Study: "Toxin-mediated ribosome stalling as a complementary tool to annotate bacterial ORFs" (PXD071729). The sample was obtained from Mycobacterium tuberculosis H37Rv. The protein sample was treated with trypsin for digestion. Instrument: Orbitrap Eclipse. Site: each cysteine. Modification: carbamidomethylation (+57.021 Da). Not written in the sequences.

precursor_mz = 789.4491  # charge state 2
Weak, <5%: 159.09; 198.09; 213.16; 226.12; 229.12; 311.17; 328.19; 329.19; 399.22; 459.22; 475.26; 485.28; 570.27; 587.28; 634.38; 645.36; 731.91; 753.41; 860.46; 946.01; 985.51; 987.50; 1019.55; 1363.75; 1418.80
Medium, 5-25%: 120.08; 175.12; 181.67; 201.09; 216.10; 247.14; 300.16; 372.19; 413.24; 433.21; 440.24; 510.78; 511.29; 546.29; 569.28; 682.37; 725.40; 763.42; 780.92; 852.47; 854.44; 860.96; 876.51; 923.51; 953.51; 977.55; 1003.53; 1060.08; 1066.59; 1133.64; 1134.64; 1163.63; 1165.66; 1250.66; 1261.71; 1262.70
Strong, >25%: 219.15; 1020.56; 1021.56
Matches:
#1 AEVLVLVEHAEGALK, 99%
Formula: C71H120N18O22
Mass error: +0.8 ppm
Explained intensity: 13%
Bonds covered: 7 of 14
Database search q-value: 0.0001
Taxon: Mycobacterium tuberculosis
Peak assignments: 201.09: b2; 300.16: b3; 413.24: b4; 725.40: y7; 854.44: y8; 953.51: y9; 1066.59: y10; 1165.66: y11
Probable second peptide in the scan: FVLDAVSQSGVQIPAGIIEHQR/3 at m/z 788.76, with 175.12: y1; 247.14: b2; 440.24: y3; 475.26: b4; 546.29: b5; 569.28: y4; 645.36: b6; 682.37: y5; 852.47: y7; 923.51: y8; 1020.56: y9; 1133.64: y10; 1261.71: y11